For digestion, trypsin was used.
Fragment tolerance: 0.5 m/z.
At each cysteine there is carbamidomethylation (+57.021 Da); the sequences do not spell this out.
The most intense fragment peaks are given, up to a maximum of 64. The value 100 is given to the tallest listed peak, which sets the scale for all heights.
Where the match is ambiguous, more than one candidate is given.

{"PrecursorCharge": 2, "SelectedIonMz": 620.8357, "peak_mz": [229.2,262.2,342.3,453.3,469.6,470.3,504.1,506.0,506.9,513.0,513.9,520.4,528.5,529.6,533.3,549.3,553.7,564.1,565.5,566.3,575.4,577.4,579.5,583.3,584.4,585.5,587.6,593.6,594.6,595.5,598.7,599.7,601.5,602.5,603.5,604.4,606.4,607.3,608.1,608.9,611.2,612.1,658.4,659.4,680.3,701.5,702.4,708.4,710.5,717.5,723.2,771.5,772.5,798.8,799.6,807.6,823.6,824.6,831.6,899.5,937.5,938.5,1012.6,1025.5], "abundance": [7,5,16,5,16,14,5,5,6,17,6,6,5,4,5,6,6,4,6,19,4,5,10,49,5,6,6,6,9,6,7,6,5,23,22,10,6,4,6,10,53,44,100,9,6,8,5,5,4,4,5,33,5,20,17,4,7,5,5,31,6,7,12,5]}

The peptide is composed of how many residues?
Length: 11 residues.

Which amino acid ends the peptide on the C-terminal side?
R = arginine.

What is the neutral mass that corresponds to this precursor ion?
Computed: 1239.657 Da. Method: (m/z − 1.00728) × 2.

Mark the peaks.
b2 = 229.2; y2 = 262.2; b3 = 342.3; b4-NH3 = 453.3; b4 = 470.3; y9++ = 506.9; b5-NH3 = 566.3; b5 = 583.3; b5 iso1 = 584.4; y6 = 658.4; y6 iso1 = 659.4; y7 = 771.5; y7 iso1 = 772.5; y8 = 899.5; y9 = 1012.6

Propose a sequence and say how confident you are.
NNLQIPADISR, probability 99%

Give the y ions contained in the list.
y2, y6, y7, y8 and y9.

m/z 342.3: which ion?
The signal at m/z 342.3 corresponds to b3, namely the first 3 residues (NNL), charge 1+.

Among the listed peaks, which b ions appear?
b2, b3, b4 and b5.